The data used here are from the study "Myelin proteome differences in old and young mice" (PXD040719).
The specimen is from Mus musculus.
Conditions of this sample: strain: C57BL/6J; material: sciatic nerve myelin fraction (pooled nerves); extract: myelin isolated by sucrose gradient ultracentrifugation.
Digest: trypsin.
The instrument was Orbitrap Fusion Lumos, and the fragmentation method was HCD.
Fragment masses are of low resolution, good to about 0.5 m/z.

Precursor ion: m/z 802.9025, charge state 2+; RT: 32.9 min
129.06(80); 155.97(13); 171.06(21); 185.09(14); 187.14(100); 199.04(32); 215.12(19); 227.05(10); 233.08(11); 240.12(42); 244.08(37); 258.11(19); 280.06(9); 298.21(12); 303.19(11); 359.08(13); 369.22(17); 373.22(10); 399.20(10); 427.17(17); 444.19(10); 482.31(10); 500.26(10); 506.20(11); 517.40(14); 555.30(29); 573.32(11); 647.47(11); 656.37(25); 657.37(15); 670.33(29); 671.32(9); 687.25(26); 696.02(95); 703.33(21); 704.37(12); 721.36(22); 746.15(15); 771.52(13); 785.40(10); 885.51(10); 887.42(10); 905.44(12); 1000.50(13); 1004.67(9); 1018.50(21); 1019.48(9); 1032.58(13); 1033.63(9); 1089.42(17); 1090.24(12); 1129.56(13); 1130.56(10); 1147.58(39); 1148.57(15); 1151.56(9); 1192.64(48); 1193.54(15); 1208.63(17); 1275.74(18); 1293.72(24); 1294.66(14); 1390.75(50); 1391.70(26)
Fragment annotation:
244.08,y2 +KP
373.22,y3 +E
670.33,y6 +PSI
771.52,y7 +T
885.51,y8 +N
1192.64,y11 +GCF
1293.72,y12 +T
647.47,y12++
1390.75,y13 +P
696.02,y13++
215.12,b2 +TL
187.14,a2
555.30,b6-H2O or y5-H2O
573.32,b6 or y5
1032.58,y9 or b10
671.32,y6 isotope
1193.54,y11 isotope
1294.66,y12 isotope
1391.70,y13 isotope
Candidate peptides:
1) TLPTGCFNTPSIEKP (99%)
Theoretical neutral mass: 1603.7916 Da | Precursor mass error: -0.7 ppm | Taxon: Mus musculus | Observed mass: 1603.790 Da